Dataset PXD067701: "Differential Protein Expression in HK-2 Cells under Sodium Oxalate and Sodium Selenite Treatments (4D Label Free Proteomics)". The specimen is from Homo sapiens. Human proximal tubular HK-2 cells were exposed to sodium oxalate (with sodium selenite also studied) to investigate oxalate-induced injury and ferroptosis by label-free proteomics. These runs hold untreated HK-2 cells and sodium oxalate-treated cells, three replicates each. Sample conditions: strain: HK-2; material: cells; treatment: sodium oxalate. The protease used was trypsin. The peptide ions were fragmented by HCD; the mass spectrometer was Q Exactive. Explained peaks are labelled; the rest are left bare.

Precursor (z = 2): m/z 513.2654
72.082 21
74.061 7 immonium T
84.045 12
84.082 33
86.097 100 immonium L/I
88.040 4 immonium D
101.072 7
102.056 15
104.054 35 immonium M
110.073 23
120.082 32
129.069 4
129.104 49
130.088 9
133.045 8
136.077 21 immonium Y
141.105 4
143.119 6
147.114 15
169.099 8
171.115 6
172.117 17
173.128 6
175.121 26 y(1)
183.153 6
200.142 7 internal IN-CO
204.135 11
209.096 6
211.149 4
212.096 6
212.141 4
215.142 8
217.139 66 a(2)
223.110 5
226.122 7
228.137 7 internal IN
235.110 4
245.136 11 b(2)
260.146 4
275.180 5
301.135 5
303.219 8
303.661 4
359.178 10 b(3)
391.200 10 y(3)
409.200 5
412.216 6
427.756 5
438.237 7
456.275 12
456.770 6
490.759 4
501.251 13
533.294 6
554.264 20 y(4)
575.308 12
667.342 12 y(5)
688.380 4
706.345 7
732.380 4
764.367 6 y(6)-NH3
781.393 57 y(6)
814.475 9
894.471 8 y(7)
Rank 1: MINLYTDR, secure, 99%
Modified residues: none; Chemical formula: C44H72N12O14S; Calculated monoisotopic mass: 1024.5012 Da; Mass error: +14.7 ppm; Taxon: Homo sapiens; Specificity: one end was not made by the enzyme; Order taken from the database: T6-D7